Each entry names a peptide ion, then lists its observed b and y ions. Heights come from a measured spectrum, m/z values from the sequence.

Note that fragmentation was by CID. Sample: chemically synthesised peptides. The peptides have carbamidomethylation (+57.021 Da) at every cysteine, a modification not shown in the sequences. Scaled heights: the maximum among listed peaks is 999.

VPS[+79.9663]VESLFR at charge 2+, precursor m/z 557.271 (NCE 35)
175.119 / 20 <y1>
197.128 / 50 <b2>
322.187 / 60 <y2>
364.127 / 20 <b3>
435.271 / 40 <y3>
459.210 / 250 <y7^2>
463.195 / 40 <b4>
507.736 / 999 <y8^2>
522.303 / 130 <y4>
592.238 / 40 <b5>
651.346 / 150 <y5>
750.414 / 50 <y6>
917.413 / 90 <y7>
1014.466 / 20 <y8>

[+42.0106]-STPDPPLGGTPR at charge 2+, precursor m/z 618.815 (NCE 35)
272.172 / 70 <y2>
373.219 / 20 <y3>
397.730 / 290 <y8^2>
430.241 / 20 <y4>
487.262 / 80 <y5>
503.769 / 999 <y10^2>
540.230 / 30 <b5>
554.293 / 140 <y11^2>
697.399 / 20 <y7>
750.367 / 60 <b7>
794.452 / 110 <y8>
807.388 / 20 <b8>
864.410 / 20 <b9>
909.479 / 10 <y9>
965.457 / 100 <b10>
1006.532 / 30 <y10>

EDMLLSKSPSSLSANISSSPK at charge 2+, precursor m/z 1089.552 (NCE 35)
376.117 / 20 <b3>
489.201 / 40 <b4>
505.262 / 50 <y5>
588.284 / 20 <b11^2>
602.285 / 80 <b5>
618.346 / 30 <y6>
637.833 / 10 <y13^2>
644.826 / 30 <b12^2>
681.349 / 20 <y14^2>
689.317 / 80 <b6>
723.861 / 30 <b14^2>
732.389 / 60 <y7>
745.396 / 50 <y15^2>
780.882 / 30 <b15^2>
788.912 / 120 <y16^2>
803.426 / 80 <y8>
817.412 / 50 <b7>
837.424 / 20 <b16^2>
845.455 / 70 <y17^2>
880.940 / 10 <b17^2>
890.458 / 270 <y9>
901.997 / 60 <y18^2>
904.444 / 270 <b8>
924.456 / 60 <b18^2>
967.517 / 450 <y19^2>
1001.497 / 20 <b9>
1003.542 / 100 <y10>
1016.499 / 90 <b20^2>
1025.030 / 529 <y20^2>
1090.574 / 10 <y11>
1177.606 / 40 <y12>
1274.659 / 939 <y13>
1288.645 / 40 <b12>
1361.691 / 999 <y14>
1375.677 / 20 <b13>
1446.714 / 50 <b14>
1489.786 / 160 <y15>
1560.757 / 30 <b15>
1576.818 / 280 <y16>
1673.841 / 50 <b16>
1689.902 / 60 <y17>
1847.906 / 10 <b18>
1934.938 / 90 <b19>

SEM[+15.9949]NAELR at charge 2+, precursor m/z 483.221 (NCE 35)
175.119 / 220 <y1>
217.082 / 260 <b2>
244.645 / 20 <y4^2>
288.203 / 470 <y2>
301.666 / 40 <y5^2>
364.117 / 110 <b3>
375.184 / 909 <y6^2>
417.246 / 529 <y3>
439.705 / 160 <y7^2>
478.160 / 20 <b4>
488.283 / 100 <y4>
549.197 / 170 <b5>
602.326 / 649 <y5>
678.240 / 140 <b6>
749.361 / 999 <y6>
791.324 / 170 <b7>

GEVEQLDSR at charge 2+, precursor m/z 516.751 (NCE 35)
175.119 / 40 <y1>
187.071 / 220 <b2>
262.151 / 330 <y2>
286.140 / 260 <b3>
309.664 / 10 <y5^2>
374.185 / 30 <y6^2>
377.178 / 599 <y3>
415.182 / 370 <b4>
423.719 / 999 <y7^2>
488.241 / 20 <y8^2>
490.262 / 500 <y4>
543.241 / 170 <b5>
618.321 / 699 <y5>
656.325 / 400 <b6>
747.363 / 969 <y6>
771.352 / 270 <b7>
846.432 / 460 <y7>
858.384 / 60 <b8>

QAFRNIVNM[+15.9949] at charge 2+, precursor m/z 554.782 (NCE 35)
166.053 / 110 <y1>
200.103 / 24 <b2>
280.096 / 719 <y2>
347.171 / 24 <b3>
379.165 / 305 <y3>
415.238 / 37 <b7^2>
455.234 / 49 <y7^2>
472.259 / 244 <b8^2>
490.753 / 49 <y8^2>
492.249 / 73 <y4>
503.272 / 49 <b4>
606.292 / 49 <y5>
617.315 / 24 <b5>
730.399 / 292 <b6>
762.393 / 61 <y6>
829.468 / 999 <b7>
909.461 / 134 <y7>
943.511 / 305 <b8>

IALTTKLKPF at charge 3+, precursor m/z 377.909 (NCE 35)
185.128 / 50 <b2>
263.139 / 20 <y2>
417.758 / 30 <y7^2>
474.300 / 669 <y8^2>
504.318 / 10 <y4>
509.818 / 999 <y9^2>

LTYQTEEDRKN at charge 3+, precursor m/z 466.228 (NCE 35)
215.139 / 70 <b2>
331.167 / 10 <y5^2>
395.688 / 30 <y6^2>
446.212 / 40 <y7^2>
510.241 / 40 <y8^2>
591.773 / 999 <y9^2>
642.297 / 180 <y10^2>

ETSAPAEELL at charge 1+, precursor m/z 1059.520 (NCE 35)
503.271 / 10 <y4>
557.257 / 30 <b6>
671.361 / 999 <y6>
686.299 / 70 <b7>
742.398 / 180 <y7>
815.342 / 180 <b8>
829.430 / 110 <y8>
928.426 / 410 <b9>
930.478 / 20 <y9>

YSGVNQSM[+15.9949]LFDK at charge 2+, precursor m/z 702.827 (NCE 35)
251.103 / 70 <b2>
262.140 / 110 <y2>
308.124 / 50 <b3>
407.193 / 110 <b4>
409.208 / 180 <y3>
499.734 / 110 <y8^2>
521.235 / 60 <b5>
522.292 / 170 <y4>
549.268 / 10 <y9^2>
577.779 / 150 <y10^2>
621.295 / 210 <y11^2>
649.294 / 80 <b6>
669.328 / 120 <y5>
736.326 / 20 <b7>
756.360 / 440 <y6>
883.361 / 50 <b8>
884.418 / 220 <y7>
996.445 / 70 <b9>
998.461 / 999 <y8>
1097.530 / 60 <y9>
1143.514 / 100 <b10>
1154.551 / 250 <y10>
1241.583 / 30 <y11>
1258.541 / 90 <b11>

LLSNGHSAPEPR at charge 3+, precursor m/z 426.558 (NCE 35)
227.175 / 100 <b2>
249.637 / 20 <y4^2>
272.172 / 70 <y2>
390.704 / 20 <b8^2>
482.733 / 20 <y9^2>
498.267 / 50 <y4>
503.751 / 20 <b10^2>
526.249 / 999 <y10^2>
582.791 / 100 <y11^2>
780.400 / 20 <b8>

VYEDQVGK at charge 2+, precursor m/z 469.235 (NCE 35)
204.134 / 50 <y2>
263.139 / 300 <b2>
303.203 / 30 <y3>
392.182 / 50 <b3>
419.701 / 60 <y7^2>
431.261 / 40 <y4>
507.209 / 20 <b4>
546.288 / 130 <y5>
635.267 / 10 <b5>
675.331 / 999 <y6>
734.336 / 50 <b6>
791.357 / 10 <b7>
838.394 / 110 <y7>

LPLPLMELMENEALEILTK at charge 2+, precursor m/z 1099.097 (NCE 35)
324.228 / 30 <b3>
361.245 / 130 <y3>
421.281 / 40 <b4>
474.329 / 130 <y4>
534.365 / 100 <b5>
603.371 / 180 <y5>
665.405 / 120 <b6>
702.376 / 10 <y12^2>
716.455 / 190 <y6>
787.492 / 220 <y7>
794.448 / 210 <b7>
832.418 / 20 <y14^2>
907.532 / 250 <b8>
916.535 / 160 <y8>
937.486 / 999 <y16^2>
994.028 / 290 <y17^2>
1030.578 / 360 <y9>
1038.573 / 150 <b9>
1042.555 / 60 <y18^2>
1159.620 / 400 <y10>
1167.615 / 140 <b10>
1281.658 / 40 <b11>
1290.661 / 639 <y11>
1403.745 / 450 <y12>
1410.701 / 90 <b12>
1481.738 / 130 <b13>
1532.788 / 310 <y13>
1594.822 / 80 <b14>
1663.828 / 170 <y14>
1723.865 / 100 <b15>
1776.912 / 20 <y15>
1836.949 / 60 <b16>
1873.965 / 360 <y16>
1950.033 / 30 <b17>
1987.049 / 20 <y17>